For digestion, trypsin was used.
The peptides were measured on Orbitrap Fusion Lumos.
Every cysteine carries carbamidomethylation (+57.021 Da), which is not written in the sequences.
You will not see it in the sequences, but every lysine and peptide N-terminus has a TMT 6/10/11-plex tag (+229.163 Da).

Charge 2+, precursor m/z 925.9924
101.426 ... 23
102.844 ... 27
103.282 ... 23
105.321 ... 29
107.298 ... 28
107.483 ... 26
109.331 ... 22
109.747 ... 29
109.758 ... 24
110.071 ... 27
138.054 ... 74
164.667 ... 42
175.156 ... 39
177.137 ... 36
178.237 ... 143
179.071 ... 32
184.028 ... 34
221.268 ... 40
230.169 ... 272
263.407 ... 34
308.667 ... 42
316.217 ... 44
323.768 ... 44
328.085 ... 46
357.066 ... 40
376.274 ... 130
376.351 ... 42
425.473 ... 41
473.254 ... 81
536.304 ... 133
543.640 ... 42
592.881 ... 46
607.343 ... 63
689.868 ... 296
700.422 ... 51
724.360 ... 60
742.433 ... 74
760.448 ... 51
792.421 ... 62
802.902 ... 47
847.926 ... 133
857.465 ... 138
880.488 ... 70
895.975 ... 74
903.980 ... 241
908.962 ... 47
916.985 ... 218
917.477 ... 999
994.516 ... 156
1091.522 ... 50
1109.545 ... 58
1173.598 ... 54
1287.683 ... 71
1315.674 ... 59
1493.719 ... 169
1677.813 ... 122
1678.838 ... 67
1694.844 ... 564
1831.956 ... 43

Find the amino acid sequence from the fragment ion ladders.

Precursor m/z = 925.9924, charge = 2+, neutral mass = 1849.970 Da.

y series | from C-terminus | start H2O + H+ (19.018):
y1 376.274: +357.256 = K(+229.16)
y2 536.304: +160.030 = C(+57.02)
y3 607.343: +71.039 = A
y5 792.421: +185.078 = a gap consistent with A + N, or G + Q
y7 994.516: +202.095 = a gap consistent with A + M, or T + T
y8 1109.545: +115.029 = D
From the end of the y ladder to the whole peptide (MH+): 741.43 = a gap that this step does not resolve

Reading from the N-terminal end, the b series starts at a proton (1.007):
b2 473.254: +472.247 = a gap consistent with D + Q, or E + N, or G + W, after taking off the terminal +229.16
b4 742.433: +269.179 = a gap consistent with L/I + R
b5 857.465: +115.032 = D
b? 1173.598: +316.133 = a gap consistent with C(+57.02) + R
b? 1315.674: +142.076 = a mass that would fit A + A
End of the b ladder to MH+ - H2O: 517.29 = a gap consistent with C(+57.02) + K(+229.16)

Given the precursor mass, the b ion at 1173.598 and the y ion at 792.421 break bonds that are 114.03 apart: N
Given the precursor mass, the b ion at 1173.598 and the y ion at 607.343 break bonds that are 71.04 apart: A

Combined: <gap 472.247><gap 269.179>D<gap 202.095>NAACK. These steps give only the mass of each gap.

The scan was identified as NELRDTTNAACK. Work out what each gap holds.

The gap of 472.247 is (tmt)-NE, calculated 472.248.
The gap of 269.179 is LR, calculated 269.185.
The gap of 202.095 is TT, calculated 202.095.
Total: 1849.972 Da calculated, 1849.970 Da from the precursor.

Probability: 99%
Interpreted peaks: intact tag 230.169, a1 316.217, y1 376.274, b2 473.254, y2 536.304, y3 607.343, y10 2+ 689.868, b4 742.433, y5 792.421, b5 857.465, prec-H2O 2+ 916.985, prec-NH3 2+ 917.477, y7 994.516, y8-H2O 1091.522, y8 1109.545, b8 1173.598, a10 1287.683, b10 1315.674